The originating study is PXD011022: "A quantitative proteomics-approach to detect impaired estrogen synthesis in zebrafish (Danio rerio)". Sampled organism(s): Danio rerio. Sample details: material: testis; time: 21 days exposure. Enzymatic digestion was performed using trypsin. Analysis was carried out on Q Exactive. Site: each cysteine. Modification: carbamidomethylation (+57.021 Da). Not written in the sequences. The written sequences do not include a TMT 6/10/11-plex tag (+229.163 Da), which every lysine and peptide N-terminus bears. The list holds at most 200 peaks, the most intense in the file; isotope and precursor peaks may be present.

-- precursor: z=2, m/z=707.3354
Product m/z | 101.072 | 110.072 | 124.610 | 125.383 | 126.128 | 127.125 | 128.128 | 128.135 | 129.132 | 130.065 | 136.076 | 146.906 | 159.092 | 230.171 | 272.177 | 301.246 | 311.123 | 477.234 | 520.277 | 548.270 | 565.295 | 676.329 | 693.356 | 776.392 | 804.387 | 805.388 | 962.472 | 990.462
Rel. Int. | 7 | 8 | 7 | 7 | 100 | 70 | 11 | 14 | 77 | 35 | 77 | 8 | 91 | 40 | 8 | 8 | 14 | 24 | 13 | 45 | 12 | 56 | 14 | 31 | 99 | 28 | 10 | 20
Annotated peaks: 101.072 Imm-Q, 126.128 reporter ion, 127.125 reporter ion, 128.128 reporter ion, 128.135 reporter ion, 129.132 reporter ion, 136.076 Imm-Y, 159.092 Imm-W, 230.171 cleaved tag, 311.123 y2, 477.234 b2, 520.277 a3, 548.270 b3, 676.329 b4, 776.392 a5, 804.387 b5, 805.388 b5 isotope, 962.472 a6, 990.462 b6
Rank 1: SCAQQWIYE [0.99]
Mass error: -2.5 ppm
Matched intensity: 89%
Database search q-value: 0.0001
Species: Danio rerio
Measured neutral mass: 1412.656 Da
Order not shown by the fragments: S1-C2, Y8-E9